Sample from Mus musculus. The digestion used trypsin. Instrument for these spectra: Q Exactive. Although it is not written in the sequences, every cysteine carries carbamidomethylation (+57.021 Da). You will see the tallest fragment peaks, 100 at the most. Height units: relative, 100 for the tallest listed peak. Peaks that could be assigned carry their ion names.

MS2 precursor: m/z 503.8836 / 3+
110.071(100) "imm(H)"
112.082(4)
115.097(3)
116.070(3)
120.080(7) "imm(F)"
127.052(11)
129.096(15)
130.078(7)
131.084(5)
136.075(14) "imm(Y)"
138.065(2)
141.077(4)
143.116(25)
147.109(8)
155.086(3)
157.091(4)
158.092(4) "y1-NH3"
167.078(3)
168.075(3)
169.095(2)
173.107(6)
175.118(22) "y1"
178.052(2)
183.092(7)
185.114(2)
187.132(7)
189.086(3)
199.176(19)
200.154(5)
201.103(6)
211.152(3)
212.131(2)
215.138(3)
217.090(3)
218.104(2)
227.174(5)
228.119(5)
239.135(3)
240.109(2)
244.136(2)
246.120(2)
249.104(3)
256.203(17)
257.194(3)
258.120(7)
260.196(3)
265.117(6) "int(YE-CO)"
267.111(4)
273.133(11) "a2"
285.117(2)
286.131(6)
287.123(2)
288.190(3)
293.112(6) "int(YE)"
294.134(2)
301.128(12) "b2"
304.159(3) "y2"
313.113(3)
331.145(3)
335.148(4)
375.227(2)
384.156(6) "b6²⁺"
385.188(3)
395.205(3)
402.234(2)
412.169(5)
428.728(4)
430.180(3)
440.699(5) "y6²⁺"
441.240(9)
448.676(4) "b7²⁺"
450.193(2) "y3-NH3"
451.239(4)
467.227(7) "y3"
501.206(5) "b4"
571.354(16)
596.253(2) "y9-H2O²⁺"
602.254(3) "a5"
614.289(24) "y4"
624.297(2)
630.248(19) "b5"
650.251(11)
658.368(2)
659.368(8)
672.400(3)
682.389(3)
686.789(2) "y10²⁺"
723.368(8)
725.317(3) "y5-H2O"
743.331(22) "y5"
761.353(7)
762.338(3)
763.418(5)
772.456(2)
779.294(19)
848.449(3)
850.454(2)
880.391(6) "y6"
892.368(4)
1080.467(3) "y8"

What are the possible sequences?
1. HYEAEHEFYER | confident

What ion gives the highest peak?
m/z 110.071 is labelled imm(H), which refers to the immonium ion of histidine.

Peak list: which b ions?
b2, b4, b5, b6 and b7.